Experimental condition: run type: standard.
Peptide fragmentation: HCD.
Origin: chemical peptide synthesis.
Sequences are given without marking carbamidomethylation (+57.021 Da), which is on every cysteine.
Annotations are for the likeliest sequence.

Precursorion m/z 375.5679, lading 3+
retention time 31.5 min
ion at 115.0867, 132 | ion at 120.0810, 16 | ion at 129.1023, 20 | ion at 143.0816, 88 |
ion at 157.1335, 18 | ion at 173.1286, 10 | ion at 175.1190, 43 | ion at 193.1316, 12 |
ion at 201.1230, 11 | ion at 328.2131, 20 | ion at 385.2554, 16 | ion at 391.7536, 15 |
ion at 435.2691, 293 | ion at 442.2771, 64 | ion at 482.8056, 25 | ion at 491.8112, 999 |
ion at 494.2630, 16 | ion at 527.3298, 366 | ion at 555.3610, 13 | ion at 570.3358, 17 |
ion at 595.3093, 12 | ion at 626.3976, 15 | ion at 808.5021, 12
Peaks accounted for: 175.12: y1; 385.26: y3; 193.13: y3²⁺; 442.28: y4; 555.36: y5; 626.40: y6; 391.75: y7²⁺; 435.27: y8²⁺; 491.81: y9²⁺; 527.33: y10²⁺; 143.08: b2; 570.34: b6; 482.81: y9-H2O²⁺; 115.09: a2; 173.13: LS-CO internal; 201.12: LS internal
Ranking:
#1 AALSRALGPLR (99%)
Calculated mass: 1123.6826 Da
Bond coverage: 9 of 10